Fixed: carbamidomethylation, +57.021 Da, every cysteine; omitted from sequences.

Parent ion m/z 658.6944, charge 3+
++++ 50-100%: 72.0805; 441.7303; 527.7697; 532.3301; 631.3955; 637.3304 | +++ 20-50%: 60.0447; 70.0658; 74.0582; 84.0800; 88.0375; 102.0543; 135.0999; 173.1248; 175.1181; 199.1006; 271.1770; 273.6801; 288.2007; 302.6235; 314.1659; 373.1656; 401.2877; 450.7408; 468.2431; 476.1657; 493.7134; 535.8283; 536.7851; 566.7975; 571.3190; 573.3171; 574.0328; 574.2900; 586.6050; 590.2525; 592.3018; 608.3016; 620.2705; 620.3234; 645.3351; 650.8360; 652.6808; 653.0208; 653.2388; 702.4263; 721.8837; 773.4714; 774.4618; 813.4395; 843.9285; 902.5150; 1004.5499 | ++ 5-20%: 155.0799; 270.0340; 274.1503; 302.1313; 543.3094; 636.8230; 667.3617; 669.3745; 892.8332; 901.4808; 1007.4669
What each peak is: y_1 (175.1181), y_2 (288.2007), y_3 (401.2877), y_4 (532.3301), y_5 (631.3955), y_6 (702.4263), y_7 (773.4714), y_8 (902.5150), b_2 (271.1770), b_5 (571.3190), b_7 (813.4395), b_8++ (450.7408), b_10++ (536.7851), b_12++ (636.8230), b_14++ (721.8837), b_16++ (843.9285), y_12-NH3++ (637.3304), b_8-H2O++ (441.7303), b_10-H2O++ (527.7697), b_11-H2O++ (592.3018), p-H2O+++ (652.6808), p-NH3+++ (653.0208), imm(S) (60.0447), imm(V) (72.0805), imm(K-NH3) (84.0800), imm(E) (102.0543)
Match: [Carbamyl]-VKTQAIESATEAAVMILR
P(correct): 55%
Next best: VK[Carbamyl]TQAIESATEAAVMILR (25%)
The doubt is over which residue is modified.
Observed mass: 1973.061 Da

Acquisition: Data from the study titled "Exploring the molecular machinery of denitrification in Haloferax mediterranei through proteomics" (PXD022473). Sampled organism(s): Haloferax mediterranei ATCC 33500. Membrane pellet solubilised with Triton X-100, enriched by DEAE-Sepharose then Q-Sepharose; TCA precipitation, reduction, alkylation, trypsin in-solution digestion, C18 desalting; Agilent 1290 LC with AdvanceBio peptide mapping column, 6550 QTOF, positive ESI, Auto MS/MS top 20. The sample: strain: R-4 (ATCC 33500); material: membrane fraction (detergent micelles); genotype: wild type; treatment: anaerobic with 50 mM nitrate (denitrifying); time: 6 days anaerobic incubation; medium: 20% salt water with 0.5% yeast extract; extract: Triton X-100 solubilised membrane proteins; method: reversed-phase peptide LC, positive ESI QTOF, Auto MS/MS. The peptides result from digestion with trypsin. Fragmentation type: CID.